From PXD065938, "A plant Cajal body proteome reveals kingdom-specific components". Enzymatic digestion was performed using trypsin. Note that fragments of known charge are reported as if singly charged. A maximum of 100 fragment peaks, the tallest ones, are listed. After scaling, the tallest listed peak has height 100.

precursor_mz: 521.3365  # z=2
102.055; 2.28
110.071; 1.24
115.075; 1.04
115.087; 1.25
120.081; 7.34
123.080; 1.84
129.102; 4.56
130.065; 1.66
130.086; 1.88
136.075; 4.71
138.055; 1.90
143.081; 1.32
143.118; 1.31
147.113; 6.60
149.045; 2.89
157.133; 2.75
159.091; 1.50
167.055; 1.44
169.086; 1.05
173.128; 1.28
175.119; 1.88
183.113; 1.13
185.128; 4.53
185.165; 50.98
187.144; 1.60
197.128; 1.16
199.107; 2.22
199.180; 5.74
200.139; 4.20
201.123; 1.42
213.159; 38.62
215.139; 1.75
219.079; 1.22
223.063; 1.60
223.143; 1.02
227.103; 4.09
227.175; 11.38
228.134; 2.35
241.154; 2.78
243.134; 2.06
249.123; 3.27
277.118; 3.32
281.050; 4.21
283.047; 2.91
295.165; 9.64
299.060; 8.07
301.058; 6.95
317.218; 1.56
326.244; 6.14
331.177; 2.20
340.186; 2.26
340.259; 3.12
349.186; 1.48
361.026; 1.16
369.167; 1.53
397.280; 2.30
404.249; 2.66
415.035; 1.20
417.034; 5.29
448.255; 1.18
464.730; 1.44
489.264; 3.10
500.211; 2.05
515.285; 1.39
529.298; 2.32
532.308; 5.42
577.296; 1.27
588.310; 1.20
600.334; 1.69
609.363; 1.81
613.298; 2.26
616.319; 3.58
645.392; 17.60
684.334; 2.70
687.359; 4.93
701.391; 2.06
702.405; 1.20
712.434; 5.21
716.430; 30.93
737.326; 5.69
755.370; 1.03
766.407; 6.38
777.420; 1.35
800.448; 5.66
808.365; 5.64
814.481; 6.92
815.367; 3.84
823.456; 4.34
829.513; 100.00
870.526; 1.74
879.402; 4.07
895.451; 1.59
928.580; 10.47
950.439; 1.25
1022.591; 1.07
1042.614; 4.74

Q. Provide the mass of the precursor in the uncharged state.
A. It is 1040.658 Da, since (m/z − 1.00728) × 2 gives that value.

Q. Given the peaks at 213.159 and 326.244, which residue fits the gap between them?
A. Observed difference: 113.085. Matching residue: leucine or isoleucine (L/I). Residue mass: 113.084.

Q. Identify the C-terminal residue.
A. Lysine, written K.

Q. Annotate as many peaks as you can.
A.
ion	m/z
y1 +K	147.113
y3 +GL	317.218
y4 +S	404.249
y5 +Q	532.308
y6 +L	645.392
y7 +A	716.430
y8 +L	829.513
y9 +V	928.580
b2 +IV	213.159
b3 +L	326.244
b4 +A	397.280
y1-H2O	129.102
y1-NH3	130.086
y5-NH3	515.285
a2	185.165
int. LA-CO	157.133
int. LA	185.128

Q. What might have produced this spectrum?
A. {"IVLALQSGLK": "99%"}

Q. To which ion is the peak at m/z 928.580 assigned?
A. Peak at m/z 928.580, assigned y9: the last 9 residues (VLALQSGLK), charge 1+.